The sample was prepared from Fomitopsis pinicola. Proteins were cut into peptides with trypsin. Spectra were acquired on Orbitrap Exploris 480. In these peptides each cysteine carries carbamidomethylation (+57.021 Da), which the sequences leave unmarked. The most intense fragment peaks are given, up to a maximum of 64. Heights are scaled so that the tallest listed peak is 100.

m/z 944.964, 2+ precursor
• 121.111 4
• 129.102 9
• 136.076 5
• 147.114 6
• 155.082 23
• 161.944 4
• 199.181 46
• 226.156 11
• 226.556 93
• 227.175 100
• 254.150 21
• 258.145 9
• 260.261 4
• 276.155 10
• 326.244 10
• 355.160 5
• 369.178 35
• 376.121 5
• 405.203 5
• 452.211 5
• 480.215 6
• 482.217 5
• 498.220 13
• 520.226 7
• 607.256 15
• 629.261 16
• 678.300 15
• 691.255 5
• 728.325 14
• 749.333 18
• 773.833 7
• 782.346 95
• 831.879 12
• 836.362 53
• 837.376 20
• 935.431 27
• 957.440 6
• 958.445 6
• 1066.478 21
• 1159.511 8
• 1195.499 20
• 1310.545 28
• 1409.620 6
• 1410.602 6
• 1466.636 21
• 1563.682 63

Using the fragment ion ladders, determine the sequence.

The 2+ precursor at m/z 944.964 corresponds to a neutral mass of 1887.913 Da.

y ladder, read from the C-terminal end, beginning with water plus a proton (19.018):
y1 147.114: +128.096 = K
y2 276.155: +129.041 = E
y3 405.203: +129.048 = E
y4 520.226: +115.023 = D
y5 607.256: +87.030 = S
y6 678.300: +71.044 = A
y7 749.333: +71.033 = A
y8 836.362: +87.029 = S
y9 935.431: +99.069 = V
y10 1066.478: +131.047 = M
y12 1310.545: +244.067 = possibly D + E (order not shown)
y13 1409.620: +99.075 = V
y14 1466.636: +57.016 = G
y15 1563.682: +97.046 = P
Subtracting the last y ion from MH+: 325.24 = an unread stretch

From a start of one proton (1.007), the b ions read from the N-terminal end:
b2 227.175: +226.168 = a mass that would fit L/I + L/I
b3 326.244: +99.069 = V

Reading, N- to C-terminus: [gap 226.168]VPGV[gap 244.067]MVSAASDEEK (unresolved stretches are given as masses).

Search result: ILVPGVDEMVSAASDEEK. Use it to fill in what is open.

226.168: IL, 226.168 by calculation
244.067: DE, 244.070 by calculation
Its calculated mass is 1887.914 Da, and the precursor gives 1887.913.

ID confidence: firm, 99%
Fragment matches: y1+ (147.114) | y2+ (276.155) | y3+ (405.203) | y4+ (520.226) | y5+ (607.256) | y6+ (678.300) | y7+ (749.333) | y8+ (836.362) | y9+ (935.431) | y10+ (1066.478) | y11+ (1195.499) | y12+ (1310.545) | y13+ (1409.620) | y14+ (1466.636) | y15+ (1563.682) | y15++ (782.346) | y16++ (831.879) | b2+ (227.175) | b3+ (326.244) | y1-H2O+ (129.102) | y2-H2O+ (258.145) | y15-NH3++ (773.833) | a2+ (199.181) | internal PG (155.082) | internal VPG (254.150) | internal PGVD (369.178) | internal DEM (376.121) | internal PGVDE (498.220) | internal PGVDEM (629.261)